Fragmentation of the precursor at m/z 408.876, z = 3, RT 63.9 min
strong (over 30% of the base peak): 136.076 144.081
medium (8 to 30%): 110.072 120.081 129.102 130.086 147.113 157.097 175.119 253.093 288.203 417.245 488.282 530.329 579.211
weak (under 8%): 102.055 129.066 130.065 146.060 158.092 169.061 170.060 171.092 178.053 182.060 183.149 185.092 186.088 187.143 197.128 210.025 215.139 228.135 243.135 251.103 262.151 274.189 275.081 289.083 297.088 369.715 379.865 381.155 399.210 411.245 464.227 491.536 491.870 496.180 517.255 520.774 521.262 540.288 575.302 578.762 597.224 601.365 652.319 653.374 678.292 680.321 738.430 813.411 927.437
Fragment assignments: y1 +R at 175.119; y2 +V at 274.189; y3 +H at 411.245; y4 +E at 540.288; y5 +L at 653.374; y6 +C[Carbamidomethyl] at 813.411; y7 +N at 927.437; y7²⁺ at 464.227; y8²⁺ +I at 520.774; y9³⁺ +P at 379.865; b2 +SP at 185.092; y1-NH3 at 158.092; a2 at 157.097; E immonium at 102.055; H immonium at 110.072
Putative peptide: SPINC[Carbamidomethyl]LEHVR
P(correct): 0.99
Modifications: carbamidomethylation on C5; Intensity explained: 20%; Bond coverage: 9 of 9; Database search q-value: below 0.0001; Source protein: Membralin (Tmem259, Q8CIV2); Protein positions: 92-101; Stretches of unproven order: none

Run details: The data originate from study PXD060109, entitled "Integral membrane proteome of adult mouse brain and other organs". In terms of species, the sample is from Mus musculus. Sample conditions: genotype: wild type; material: kidney; extract: integral membrane fraction (carbonate-extracted); time: adult. Digestion was done with trypsin.